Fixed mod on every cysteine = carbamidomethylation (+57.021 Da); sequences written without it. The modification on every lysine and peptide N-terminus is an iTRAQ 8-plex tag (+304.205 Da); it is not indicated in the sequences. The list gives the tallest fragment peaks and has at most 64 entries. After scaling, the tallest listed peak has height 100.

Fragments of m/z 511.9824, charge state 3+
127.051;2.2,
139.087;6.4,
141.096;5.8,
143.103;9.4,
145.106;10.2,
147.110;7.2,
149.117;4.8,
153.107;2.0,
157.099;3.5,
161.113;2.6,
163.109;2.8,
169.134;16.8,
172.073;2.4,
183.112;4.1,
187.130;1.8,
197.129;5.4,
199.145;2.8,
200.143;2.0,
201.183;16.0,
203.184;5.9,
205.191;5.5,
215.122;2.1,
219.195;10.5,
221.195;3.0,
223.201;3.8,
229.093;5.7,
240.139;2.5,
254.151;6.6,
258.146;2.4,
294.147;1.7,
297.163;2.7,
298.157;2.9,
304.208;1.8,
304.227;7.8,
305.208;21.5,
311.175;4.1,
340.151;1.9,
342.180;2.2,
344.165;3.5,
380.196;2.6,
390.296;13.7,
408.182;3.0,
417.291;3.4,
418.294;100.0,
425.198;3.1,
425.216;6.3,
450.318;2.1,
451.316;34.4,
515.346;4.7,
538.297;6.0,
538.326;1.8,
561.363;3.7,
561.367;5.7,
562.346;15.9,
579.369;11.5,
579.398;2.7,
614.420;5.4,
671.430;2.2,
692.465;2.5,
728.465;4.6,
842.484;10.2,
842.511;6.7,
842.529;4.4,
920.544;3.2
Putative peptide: IPVGGNLQK 99%
Modifications: only the fixed ones | Share of listed intensity explained: 55% | Bonds covered: 8 of 8 | Protein: Leucine-rich repeat-containing N-terminal plant-type domain-containing protein (Ahy_A06g026677, A0A445CLA4) | Protein positions: 305-313 | Order taken from the database: none
Matched peaks: 169.134 is int PV-CO | 197.129 is int PV | 229.093 is int GGN | 254.151 is int PVG | 390.296 is a1 | 418.294 is b1 | 425.216 is int PVGGN | 451.316 is y1 | 515.346 is b2 | 538.297 is int PVGGNL | 561.363 is y2-H2O | 562.346 is y2-NH3 | 579.369 is y2 | 614.420 is b3 | 671.430 is b4 | 692.465 is y3 | 728.465 is b5 | 842.511 is b6 | 920.544 is y6

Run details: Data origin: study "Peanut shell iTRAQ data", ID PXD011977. Sampled organism(s): Arachis hypogaea. Digest: trypsin. Data were collected on TripleTOF 5600.